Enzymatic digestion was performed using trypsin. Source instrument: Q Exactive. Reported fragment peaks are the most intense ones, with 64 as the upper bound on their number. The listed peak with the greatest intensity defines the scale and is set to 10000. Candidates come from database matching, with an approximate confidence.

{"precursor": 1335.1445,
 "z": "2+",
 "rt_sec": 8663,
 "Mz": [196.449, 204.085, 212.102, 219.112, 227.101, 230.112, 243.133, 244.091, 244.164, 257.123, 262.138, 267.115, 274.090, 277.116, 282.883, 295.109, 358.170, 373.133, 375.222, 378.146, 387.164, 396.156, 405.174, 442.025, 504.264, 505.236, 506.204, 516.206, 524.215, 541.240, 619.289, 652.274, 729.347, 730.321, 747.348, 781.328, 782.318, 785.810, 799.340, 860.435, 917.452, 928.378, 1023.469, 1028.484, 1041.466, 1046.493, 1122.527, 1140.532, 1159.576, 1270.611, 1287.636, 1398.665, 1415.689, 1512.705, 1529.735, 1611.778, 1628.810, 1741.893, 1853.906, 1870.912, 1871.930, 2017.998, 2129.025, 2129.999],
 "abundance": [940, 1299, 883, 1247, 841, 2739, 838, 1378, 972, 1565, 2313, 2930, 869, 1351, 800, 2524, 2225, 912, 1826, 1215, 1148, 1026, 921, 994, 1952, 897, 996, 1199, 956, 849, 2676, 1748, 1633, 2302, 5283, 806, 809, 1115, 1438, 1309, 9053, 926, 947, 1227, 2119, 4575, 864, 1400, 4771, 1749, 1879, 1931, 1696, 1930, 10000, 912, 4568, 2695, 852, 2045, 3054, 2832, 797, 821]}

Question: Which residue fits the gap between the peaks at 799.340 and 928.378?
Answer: Gap 129.038: glutamate (E), residue mass 129.043.

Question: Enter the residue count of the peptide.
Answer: Residues: 22.

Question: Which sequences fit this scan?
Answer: YMTQQFELVNQQLEGIQDEIDK, confident, 99%

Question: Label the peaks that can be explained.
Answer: {"y2": 262.138, "y3": 375.222, "y4": 504.264, "y5": 619.289, "y6": 747.348, "y7": 860.435, "y8": 917.452, "y9": 1046.493, "y10": 1159.576, "y11": 1287.636, "y12": 1415.689, "y13": 1529.735, "y14": 1628.810, "y15": 1741.893, "y17": 2017.998, "b2": 295.109, "b3": 396.156, "b4": 524.215, "b5": 652.274, "b6": 799.340, "b7": 928.378, "b8": 1041.466, "b9": 1140.532, "y6-NH3": 730.321, "y9-H2O": 1028.484, "y11-NH3": 1270.611, "y12-NH3": 1398.665, "y13-NH3": 1512.705, "y14-NH3": 1611.778, "y16-NH3": 1853.906, "y18-NH3": 2129.025, "b3-H2O": 378.146, "b4-H2O": 506.204, "b6-H2O": 781.328, "b6-NH3": 782.318, "b9-H2O": 1122.527, "a2": 267.115, "int(TQ-H2O)": 212.102, "int(TQ)": 230.112, "int(EL)": 243.133, "int(QD)": 244.091, "int(QQ)": 257.123, "int(FE)": 277.116, "int(TQQ)": 358.170, "int(QDE)": 373.133, "int(QFE-H2O)": 387.164, "int(QFE)": 405.174, "int(TQQF)": 505.236}

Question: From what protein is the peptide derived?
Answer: Rapunzel 5 (rpz5, A0A671W2N1), residues 61 to 82.